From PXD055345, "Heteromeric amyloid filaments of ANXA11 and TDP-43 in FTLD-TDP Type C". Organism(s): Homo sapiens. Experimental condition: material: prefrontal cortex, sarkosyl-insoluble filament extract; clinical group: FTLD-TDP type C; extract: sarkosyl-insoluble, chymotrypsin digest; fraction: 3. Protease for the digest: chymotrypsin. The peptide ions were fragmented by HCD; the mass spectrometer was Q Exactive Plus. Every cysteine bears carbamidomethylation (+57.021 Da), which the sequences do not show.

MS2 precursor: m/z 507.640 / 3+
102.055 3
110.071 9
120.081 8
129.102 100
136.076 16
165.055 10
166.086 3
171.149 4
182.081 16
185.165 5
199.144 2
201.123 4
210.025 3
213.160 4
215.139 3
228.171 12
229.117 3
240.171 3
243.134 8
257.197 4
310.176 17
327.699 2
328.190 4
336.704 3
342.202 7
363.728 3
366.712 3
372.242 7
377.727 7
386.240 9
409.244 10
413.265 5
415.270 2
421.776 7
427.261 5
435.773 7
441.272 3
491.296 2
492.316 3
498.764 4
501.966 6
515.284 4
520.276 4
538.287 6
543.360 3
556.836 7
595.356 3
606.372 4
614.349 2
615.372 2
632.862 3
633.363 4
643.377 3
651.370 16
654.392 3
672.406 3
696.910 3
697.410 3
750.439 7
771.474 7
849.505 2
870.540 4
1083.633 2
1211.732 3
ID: KKTGKEVVLEVKY
ID confidence: confident
Explained intensity: 82%
Bonds covered: 11 of 12
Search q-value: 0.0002
Taxon: Homo sapiens
Neutral mass: 1519.898 Da
Order not fixed by the main ion series: T3-G4
Peak labels:
ion	m/z
imm. E	102.06
b2²⁺	129.10
imm. Y	136.08
int(VV-CO)	171.15
y1	182.08
int(VL-CO)	185.17
int(VV)	199.14
int(EV-CO)	201.12
int(VL)	213.16
int(LE-CO)	215.14
int(VK)	228.17
int(EV)	229.12
b2-NH3	240.17
int(LE)	243.13
b2	257.20
y2	310.18
b6-H2O²⁺	327.70
b6-NH3²⁺	328.19
b6²⁺	336.70
int(VLE)	342.20
b7-NH3²⁺	377.73
b7²⁺	386.24
y3	409.24
b4	415.27
b8-NH3²⁺	427.26
b8²⁺	435.77
int(EVVL)	441.27
b9²⁺	492.32
precursor-NH3³⁺	501.97
y4-H2O	520.28
y4	538.29
b5	543.36
b10²⁺	556.84
b11²⁺	606.37
y11²⁺	632.86
y5-H2O	633.36
y5	651.37
b6-H2O	654.39
b6	672.41
y12²⁺	696.91
y12²⁺ 13C	697.41
y6	750.44
b7	771.47
y7	849.51
b8	870.54
b11	1211.73